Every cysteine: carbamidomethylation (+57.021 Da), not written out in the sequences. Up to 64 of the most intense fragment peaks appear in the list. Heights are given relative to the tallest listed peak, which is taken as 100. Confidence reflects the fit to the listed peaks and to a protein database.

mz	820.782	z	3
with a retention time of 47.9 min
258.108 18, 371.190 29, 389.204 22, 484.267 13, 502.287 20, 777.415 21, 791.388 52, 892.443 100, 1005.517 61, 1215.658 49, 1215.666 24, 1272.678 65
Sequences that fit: {"SSTLLQFIQGLGPILTSESELAR": 0.90}
Intensity explained: 92%; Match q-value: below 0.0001; Neutral mass: 2459.324 Da; Residues whose order the peaks leave open: S1-L4, Q6-F7, I8-L11, P13-I14, S17-R23
Fragment ions:
258.108 18 (b3-H2O), 371.190 29 (b4-H2O), 389.204 22 (b4), 484.267 13 (unknown), 502.287 20 (b5), 777.415 21 (b7), 791.388 52 (y7), 892.443 100 (y8), 1005.517 61 (y9), 1215.658 49 (y11), 1215.666 24 (unknown), 1272.678 65 (y12)

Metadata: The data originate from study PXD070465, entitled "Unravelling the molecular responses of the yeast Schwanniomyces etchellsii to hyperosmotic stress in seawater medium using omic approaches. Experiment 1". Sample details: organism: Schwanniomyces etchellsii; strain: CECT 11406; material: yeast cells. Digested with trypsin. The experiment used TripleTOF 6600+ as its mass spectrometer.